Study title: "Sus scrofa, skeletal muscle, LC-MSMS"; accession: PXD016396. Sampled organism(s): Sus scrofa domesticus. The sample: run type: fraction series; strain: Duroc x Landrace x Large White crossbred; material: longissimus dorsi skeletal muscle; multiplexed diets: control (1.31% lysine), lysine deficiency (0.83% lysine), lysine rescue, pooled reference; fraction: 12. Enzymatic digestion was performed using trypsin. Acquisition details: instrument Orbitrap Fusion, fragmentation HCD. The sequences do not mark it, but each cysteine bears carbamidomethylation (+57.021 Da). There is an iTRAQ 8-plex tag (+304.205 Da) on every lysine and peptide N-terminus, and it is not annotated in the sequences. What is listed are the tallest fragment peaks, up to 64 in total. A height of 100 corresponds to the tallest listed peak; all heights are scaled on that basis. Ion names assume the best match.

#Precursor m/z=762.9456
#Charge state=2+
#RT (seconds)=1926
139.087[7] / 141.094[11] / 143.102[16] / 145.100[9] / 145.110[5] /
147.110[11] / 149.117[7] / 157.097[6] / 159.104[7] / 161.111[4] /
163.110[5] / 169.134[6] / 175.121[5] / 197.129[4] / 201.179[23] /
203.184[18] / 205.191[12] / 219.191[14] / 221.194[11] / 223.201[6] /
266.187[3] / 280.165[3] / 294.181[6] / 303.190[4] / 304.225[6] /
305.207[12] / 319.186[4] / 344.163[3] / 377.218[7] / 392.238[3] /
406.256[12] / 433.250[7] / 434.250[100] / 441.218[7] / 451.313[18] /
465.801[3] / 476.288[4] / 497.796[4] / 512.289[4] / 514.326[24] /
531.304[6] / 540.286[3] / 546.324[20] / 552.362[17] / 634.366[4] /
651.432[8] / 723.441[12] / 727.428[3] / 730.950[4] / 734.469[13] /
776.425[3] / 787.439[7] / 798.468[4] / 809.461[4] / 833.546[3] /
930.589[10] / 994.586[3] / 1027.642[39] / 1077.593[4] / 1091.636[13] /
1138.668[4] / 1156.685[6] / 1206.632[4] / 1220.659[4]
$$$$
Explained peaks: 451.313 y1, 552.362 y2, 651.432 y3, 798.468 y4, 994.586 y6, 497.796 y6++, 1091.636 y7, 546.324 y7++, 434.250 b1, 531.304 b2, 727.428 b4, 734.469 y4-CH4SO, 930.589 y6-CH4SO, 465.801 y6-CH4SO++, 1027.642 y7-CH4SO, 514.326 y7-CH4SO++, 406.256 a1, 730.950 prec-CH4SO++, 294.181 int. PPV, 344.163 int. PVM(ox)
Best match: EPPVM(ox)VTK [firm, 99%]
Modifications: oxidation on M5
Calculated mass: 1523.8843 Da
Intensity explained: 50%
Backbone bonds with an ion: 6 of 7
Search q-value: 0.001